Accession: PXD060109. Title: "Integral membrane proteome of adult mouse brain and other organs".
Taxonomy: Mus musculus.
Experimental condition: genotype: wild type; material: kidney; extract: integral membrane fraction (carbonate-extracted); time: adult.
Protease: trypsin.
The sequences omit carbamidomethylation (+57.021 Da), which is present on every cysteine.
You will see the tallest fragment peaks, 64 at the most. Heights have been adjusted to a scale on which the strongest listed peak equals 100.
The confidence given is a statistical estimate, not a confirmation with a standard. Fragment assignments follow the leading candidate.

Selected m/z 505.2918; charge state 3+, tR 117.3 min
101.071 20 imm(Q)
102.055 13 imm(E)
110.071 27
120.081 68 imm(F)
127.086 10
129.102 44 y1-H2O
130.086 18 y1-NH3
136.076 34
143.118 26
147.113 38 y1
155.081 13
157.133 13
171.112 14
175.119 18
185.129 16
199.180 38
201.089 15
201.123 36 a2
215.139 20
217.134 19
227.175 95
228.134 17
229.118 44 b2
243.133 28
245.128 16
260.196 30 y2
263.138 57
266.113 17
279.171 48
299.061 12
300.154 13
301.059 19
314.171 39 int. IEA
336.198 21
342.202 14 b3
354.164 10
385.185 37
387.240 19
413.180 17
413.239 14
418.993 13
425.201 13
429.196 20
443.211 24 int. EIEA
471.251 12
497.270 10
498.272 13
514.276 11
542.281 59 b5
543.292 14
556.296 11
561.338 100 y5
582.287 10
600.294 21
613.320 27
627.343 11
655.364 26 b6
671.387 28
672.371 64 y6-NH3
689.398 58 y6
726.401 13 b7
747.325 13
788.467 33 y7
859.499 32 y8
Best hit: VEIEAIAVQGPFIK
Match probability: 99%
Elemental formula: C71H116N16O20; Error: -1.1 ppm; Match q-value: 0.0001; From protein: 2-iminobutanoate/2-iminopropanoate deaminase (Rida, P52760); Position in protein: 121-134; Taxon: Mus musculus; Precursor neutral mass: 1512.854 Da; Stretches of unproven order: V1-E2, E4-A5, G10-F12